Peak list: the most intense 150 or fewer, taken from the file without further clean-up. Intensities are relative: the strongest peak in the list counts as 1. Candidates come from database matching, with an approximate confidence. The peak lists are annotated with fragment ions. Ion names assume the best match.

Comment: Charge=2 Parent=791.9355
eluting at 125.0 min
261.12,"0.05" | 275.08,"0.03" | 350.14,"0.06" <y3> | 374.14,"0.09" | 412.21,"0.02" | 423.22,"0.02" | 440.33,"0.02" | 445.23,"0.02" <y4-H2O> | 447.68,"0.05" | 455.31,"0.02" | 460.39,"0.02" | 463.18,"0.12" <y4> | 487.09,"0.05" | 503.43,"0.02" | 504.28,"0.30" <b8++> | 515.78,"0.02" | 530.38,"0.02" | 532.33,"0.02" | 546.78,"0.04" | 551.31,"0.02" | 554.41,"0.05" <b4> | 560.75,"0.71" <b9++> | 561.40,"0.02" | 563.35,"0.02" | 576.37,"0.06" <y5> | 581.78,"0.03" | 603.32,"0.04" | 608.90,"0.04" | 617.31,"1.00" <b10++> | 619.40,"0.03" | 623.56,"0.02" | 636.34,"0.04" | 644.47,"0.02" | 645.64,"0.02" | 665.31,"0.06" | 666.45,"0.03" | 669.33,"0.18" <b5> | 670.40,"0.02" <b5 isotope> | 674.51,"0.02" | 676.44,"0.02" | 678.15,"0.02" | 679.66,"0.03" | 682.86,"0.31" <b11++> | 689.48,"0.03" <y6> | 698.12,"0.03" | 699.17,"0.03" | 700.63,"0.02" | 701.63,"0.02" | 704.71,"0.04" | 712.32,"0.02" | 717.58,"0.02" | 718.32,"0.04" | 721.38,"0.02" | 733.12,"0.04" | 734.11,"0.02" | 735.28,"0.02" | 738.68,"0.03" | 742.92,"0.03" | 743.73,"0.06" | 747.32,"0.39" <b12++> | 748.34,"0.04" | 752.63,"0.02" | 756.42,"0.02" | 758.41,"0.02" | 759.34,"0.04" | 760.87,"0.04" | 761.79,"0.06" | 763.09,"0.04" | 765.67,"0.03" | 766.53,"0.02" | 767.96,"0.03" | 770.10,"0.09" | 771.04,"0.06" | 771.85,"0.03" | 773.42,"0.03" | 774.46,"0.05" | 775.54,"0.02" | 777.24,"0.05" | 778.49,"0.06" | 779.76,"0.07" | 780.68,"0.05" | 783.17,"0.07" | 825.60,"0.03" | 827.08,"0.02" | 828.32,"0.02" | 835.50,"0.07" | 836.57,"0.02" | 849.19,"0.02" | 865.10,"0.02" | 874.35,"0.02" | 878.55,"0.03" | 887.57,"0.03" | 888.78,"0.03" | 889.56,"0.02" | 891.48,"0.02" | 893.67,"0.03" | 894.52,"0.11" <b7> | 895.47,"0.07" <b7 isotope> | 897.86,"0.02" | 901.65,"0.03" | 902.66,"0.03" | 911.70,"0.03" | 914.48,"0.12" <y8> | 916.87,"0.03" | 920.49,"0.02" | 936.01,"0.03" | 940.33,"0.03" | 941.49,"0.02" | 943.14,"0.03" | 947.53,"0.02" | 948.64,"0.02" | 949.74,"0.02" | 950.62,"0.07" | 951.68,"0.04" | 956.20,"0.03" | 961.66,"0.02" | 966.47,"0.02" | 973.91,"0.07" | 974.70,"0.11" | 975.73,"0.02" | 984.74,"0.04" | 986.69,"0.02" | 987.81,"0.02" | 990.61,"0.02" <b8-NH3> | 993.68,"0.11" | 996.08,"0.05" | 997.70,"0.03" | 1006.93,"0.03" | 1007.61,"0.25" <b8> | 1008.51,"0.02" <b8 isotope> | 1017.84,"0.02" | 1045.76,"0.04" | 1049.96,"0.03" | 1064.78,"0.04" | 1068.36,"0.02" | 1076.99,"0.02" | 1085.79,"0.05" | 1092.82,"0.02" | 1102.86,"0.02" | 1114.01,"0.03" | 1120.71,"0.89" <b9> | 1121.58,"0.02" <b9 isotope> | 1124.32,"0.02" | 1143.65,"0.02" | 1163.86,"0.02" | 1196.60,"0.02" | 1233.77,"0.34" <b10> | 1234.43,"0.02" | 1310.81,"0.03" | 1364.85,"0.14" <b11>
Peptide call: (cam)-RLLNDPQLILMEA
Confidence in the match: more likely than not

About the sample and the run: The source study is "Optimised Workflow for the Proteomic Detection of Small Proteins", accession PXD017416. The sample analysed here came from Bacillus subtilis subsp. subtilis str. 168. The sample: strain: 168 trp+; material: cells; extract: Lys-C digest; method: LTQ Orbitrap Elite, CID. Fragmentation technique: CID. MS2 resolution: low (0.5 m/z tolerance).